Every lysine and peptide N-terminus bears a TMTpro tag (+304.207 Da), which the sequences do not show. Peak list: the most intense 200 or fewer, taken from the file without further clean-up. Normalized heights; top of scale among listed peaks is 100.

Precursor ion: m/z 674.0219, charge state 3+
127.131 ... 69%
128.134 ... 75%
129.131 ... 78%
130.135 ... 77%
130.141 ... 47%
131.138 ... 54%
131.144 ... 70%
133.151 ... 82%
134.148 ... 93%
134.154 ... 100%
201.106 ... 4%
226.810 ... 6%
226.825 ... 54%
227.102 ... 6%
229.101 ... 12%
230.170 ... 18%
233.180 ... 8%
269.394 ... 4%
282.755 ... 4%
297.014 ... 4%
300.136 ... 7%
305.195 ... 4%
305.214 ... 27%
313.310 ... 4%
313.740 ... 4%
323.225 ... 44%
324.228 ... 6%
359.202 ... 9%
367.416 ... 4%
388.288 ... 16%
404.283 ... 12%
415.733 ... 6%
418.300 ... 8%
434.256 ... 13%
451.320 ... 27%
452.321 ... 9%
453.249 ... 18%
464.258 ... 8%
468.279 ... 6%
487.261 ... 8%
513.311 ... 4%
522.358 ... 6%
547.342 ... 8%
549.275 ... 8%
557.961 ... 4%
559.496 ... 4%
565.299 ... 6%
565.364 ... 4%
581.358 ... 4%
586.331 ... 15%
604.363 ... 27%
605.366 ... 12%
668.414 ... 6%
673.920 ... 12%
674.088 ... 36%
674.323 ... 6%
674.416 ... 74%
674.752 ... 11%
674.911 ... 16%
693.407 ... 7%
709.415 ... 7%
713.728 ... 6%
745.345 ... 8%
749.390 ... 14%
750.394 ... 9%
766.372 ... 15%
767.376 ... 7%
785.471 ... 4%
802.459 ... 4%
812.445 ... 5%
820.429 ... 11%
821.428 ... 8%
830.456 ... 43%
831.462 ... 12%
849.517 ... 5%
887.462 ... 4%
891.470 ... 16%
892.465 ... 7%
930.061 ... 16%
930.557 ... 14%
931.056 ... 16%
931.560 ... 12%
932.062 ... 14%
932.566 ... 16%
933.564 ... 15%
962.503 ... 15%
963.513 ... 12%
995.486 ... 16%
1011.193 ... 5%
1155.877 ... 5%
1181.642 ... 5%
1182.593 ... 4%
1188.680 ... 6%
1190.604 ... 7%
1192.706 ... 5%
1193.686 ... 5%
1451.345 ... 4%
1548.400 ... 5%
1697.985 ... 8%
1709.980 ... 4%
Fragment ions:
ion	m/z
y3 +PSR	359.20
y4 +Q	487.26
y5 +V	586.33
y6 +Y	749.39
y7 +A	820.43
y8 +A	891.47
y9 +A	962.50
y11 +PM	1190.60
b1 +E	434.26
b2 +L	547.34
b3 +G	604.36
b5 +PE	830.46
b5-H2O	812.45
a5	802.46
int(PMA)	300.14
cleaved tag	305.21
reporter ion	127.13
reporter ion	128.13
reporter ion	129.13
reporter ion	130.14
reporter ion	130.14
reporter ion	131.14
reporter ion	131.14
reporter ion	133.15
reporter ion	134.15
reporter ion	134.15
b3 13C	605.37
y6 13C	750.39
y7 13C	821.43
b5 13C	831.46
y9 13C	963.51
Putative peptide: ELGPEPMAAAYVQPSR
ID confidence: confident
PTMs: only the fixed ones; Precursor error: +0.9 ppm; Bond coverage: 11 of 15; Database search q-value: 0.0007; Residues the ladder does not order: P4-E5, P6-M7, P14-R16

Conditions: Digestion of the proteins employed trypsin. Spectra were acquired on Orbitrap Fusion Lumos.